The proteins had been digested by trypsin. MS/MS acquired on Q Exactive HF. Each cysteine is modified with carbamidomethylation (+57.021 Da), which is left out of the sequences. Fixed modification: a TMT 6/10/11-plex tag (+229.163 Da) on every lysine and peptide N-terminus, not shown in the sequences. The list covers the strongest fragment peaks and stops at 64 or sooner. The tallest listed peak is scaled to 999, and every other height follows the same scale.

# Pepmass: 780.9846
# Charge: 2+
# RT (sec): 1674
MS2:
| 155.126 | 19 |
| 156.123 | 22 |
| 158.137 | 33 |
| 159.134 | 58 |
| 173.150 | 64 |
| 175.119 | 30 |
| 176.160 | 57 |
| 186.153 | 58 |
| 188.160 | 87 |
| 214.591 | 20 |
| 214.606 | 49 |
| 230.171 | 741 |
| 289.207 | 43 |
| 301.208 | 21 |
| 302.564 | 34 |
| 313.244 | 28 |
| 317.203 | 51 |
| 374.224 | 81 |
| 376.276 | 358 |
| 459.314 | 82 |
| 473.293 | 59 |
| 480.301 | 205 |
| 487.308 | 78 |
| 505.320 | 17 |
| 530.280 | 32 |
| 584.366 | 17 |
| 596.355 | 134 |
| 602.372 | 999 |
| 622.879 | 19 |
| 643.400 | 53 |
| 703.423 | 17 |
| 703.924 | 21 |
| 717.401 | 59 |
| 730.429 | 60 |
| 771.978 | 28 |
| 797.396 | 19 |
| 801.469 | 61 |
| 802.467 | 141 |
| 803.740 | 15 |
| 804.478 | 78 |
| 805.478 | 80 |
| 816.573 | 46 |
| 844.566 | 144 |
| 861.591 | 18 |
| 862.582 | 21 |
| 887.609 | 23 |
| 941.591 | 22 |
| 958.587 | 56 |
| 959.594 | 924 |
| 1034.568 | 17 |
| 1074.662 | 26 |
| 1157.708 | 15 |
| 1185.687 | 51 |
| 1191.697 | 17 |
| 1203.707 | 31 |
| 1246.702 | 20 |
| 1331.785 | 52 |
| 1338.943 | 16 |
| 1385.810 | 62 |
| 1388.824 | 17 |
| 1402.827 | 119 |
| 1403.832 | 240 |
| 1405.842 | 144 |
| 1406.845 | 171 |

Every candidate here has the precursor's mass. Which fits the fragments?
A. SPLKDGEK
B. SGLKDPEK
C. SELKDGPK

Final answer: B, SGLKDPEK. Per candidate, the matched b and y ions number 5 for A, 13 for B and 4 for C.

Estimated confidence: 99%
Fragment ions:
y3 602.372
b5 959.594
tag ion 230.171
y1 376.276
b5(2+) 480.301
b4 844.566
a3 459.314
b2 374.224
b3 487.308
internal KD 473.293
y4 717.401
internal GLKD 643.400
b7 1185.687
b1 317.203
a4 816.573
a1 289.207
parent-18(2+) 771.978
y5 1074.662
b5-18 941.591
y7(2+) 622.879
y2 505.320
y3-18 584.366